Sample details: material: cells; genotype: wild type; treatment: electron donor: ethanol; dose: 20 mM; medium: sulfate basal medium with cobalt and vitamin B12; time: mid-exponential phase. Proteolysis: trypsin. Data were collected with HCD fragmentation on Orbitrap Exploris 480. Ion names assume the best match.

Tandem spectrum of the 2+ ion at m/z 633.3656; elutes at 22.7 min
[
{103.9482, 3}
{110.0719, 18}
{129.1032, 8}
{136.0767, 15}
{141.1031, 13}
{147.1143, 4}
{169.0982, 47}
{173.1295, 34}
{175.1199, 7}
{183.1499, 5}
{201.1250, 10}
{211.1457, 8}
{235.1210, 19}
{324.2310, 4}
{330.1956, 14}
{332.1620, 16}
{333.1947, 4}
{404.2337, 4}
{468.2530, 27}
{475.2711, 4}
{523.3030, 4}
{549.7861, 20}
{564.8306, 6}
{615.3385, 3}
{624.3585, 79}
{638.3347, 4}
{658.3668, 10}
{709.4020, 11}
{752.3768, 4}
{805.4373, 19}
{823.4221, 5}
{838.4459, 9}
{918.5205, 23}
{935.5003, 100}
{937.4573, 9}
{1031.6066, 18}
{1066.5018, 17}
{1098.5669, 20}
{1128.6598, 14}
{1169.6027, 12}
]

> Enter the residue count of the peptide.
The peptide is 13 residues long.

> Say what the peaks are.
624.3585 is parent-H2O++ | 918.5205 is y10+ | 235.1210 is b2+ | 805.4373 is y9+ | 1031.6066 is y11+ | 110.0719 is Imm-H | 330.1956 is b3-H2O+ | 1128.6598 is y12+ | 658.3668 is y8+ | 211.1457 is int. PL | 175.1199 is y1+ | 564.8306 is y12++ | 183.1499 is int. PL-CO | 324.2310 is int. PLL | 333.1947 is b6++

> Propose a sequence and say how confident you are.
HPLLFGGAAAVGR [almost certain, 99%]
Probable second peptide in the scan: SIENANYAAWK, charge 2, m/z 633.81; its peaks: 147.1143 is y1+ | 201.1250 is b2+ | 404.2337 is y3+ | 475.2711 is y4+ | 638.3347 is y5+ | 752.3768 is y6+ | 937.4573 is y8+ | 1066.5018 is y9+